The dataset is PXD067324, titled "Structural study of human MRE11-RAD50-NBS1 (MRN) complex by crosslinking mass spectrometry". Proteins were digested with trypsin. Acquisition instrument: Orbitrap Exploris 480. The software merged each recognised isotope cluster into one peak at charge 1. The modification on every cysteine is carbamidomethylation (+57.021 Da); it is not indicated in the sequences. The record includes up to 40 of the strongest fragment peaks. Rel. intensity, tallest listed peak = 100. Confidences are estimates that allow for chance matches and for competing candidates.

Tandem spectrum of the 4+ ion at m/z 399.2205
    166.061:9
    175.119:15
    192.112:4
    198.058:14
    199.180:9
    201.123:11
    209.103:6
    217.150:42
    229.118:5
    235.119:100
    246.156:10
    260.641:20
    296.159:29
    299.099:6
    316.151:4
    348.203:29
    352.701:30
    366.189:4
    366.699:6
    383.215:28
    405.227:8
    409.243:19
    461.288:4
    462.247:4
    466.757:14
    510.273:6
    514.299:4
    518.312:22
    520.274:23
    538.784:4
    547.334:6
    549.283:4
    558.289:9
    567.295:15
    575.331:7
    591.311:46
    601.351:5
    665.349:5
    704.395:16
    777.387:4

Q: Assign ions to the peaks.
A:
| m/z | ion |
|---|---|
| 175.12 | y1+ |
| 246.16 | y2+ |
| 383.22 | y3+ |
| 192.11 | y3++ |
| 520.27 | y4+ |
| 260.64 | y4++ |
| 591.31 | y5+ |
| 296.16 | y5++ |
| 704.40 | y6+ |
| 352.70 | y6++ |
| 409.24 | y7++ |
| 466.76 | y8++ |
| 510.27 | y9++ |
| 538.78 | y10++ |
| 567.30 | y11++ |
| 235.12 | b2+ |
| 348.20 | b3+ |
| 461.29 | b4+ |
| 518.31 | b5+ |
| 575.33 | b6+ |
| 777.39 | b8+ |
| 366.19 | y3-NH3+ |
| 558.29 | y11-H2O++ |
| 547.33 | a6+ |
| 201.12 | int. DL-CO |
| 209.10 | int. AH |
| 229.12 | int. DL |
| 316.15 | int. SDL |

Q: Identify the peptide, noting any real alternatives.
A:
#1 PHIIGGSDLIAHHAR, 99%

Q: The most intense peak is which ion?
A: At m/z 235.119: b2+, corresponding to the first 2 residues (PH), charge 1+.

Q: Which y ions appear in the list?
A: y1, y2, y3, y4, y5, y6, y7, y8, y9, y10 and y11.

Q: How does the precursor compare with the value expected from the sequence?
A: The mass error is -0.4 ppm, as the calculated m/z is 399.2207.